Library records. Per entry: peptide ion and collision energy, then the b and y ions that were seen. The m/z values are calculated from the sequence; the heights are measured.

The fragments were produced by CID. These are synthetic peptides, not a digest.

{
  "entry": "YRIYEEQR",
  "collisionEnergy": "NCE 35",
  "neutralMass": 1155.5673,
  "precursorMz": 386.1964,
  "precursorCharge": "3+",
  "mz": [175.119, 216.614, 281.135, 298.663, 303.178, 320.172, 363.184, 419.209, 427.706, 432.220, 433.256, 491.735, 497.259, 561.263, 596.319, 724.326, 725.362],
  "intensity": [105, 70, 70, 186, 535, 128, 1000, 140, 291, 942, 628, 35, 58, 558, 291, 12, 128],
  "ann": ["y_1", "y_3^2", "y_4^2", "b_4^2", "y_2", "b_2", "b_5^2", "y_6^2", "b_6^2", "y_3", "b_3", "b_7^2", "y_7^2", "y_4", "b_4", "y_5", "b_5"]
}

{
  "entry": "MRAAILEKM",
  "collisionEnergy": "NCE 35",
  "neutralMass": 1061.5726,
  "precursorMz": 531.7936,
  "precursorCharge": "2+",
  "mz": [215.615, 278.153, 288.149, 352.704, 393.221, 407.196, 430.223, 457.268, 466.273, 520.280, 543.307, 633.364, 656.391, 775.438, 785.434, 913.529, 931.539],
  "intensity": [10, 150, 20, 30, 10, 50, 50, 90, 300, 60, 180, 10, 470, 20, 1000, 150, 20],
  "ann": ["b_4^2", "y_2", "b_2", "y_6^2", "b_7^2", "y_3", "b_4", "b_8^2", "y_8^2", "y_4", "b_5", "y_5", "b_6", "y_7", "b_7", "b_8", "y_8"]
}

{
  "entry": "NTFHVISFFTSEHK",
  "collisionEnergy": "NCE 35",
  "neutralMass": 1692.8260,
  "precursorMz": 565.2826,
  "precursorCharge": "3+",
  "mz": [216.098, 284.172, 301.151, 374.685, 413.214, 448.219, 473.743, 491.735, 500.246, 547.277, 548.277, 597.801, 599.294, 601.294, 666.341, 712.378, 739.875, 748.362, 774.367, 790.399, 799.410, 895.431, 946.478, 982.463, 1093.547, 1095.547],
  "intensity": [51, 51, 77, 128, 51, 77, 26, 103, 256, 154, 410, 128, 103, 385, 513, 103, 1000, 282, 154, 51, 103, 51, 103, 128, 26, 51],
  "ann": ["b_2", "y_2", "y_5^2", "y_6^2", "y_3", "y_7^2", "b_8^2", "y_8^2", "y_4", "b_9^2", "y_9^2", "b_10^2", "b_5", "y_5", "y_11^2", "b_6", "y_12^2", "y_6", "b_13^2", "y_13^2", "b_7", "y_7", "b_8", "y_8", "b_9", "y_9"]
}

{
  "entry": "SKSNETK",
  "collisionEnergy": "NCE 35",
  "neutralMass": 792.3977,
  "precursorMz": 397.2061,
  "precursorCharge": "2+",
  "mz": [147.113, 216.134, 248.160, 303.166, 324.153, 353.690, 377.203, 491.246, 546.252, 578.278, 647.299],
  "intensity": [100, 200, 433, 33, 33, 117, 117, 100, 417, 1000, 117],
  "ann": ["y_1", "b_2", "y_2", "b_3", "b_6^2", "y_6^2", "y_3", "y_4", "b_5", "y_5", "b_6"]
}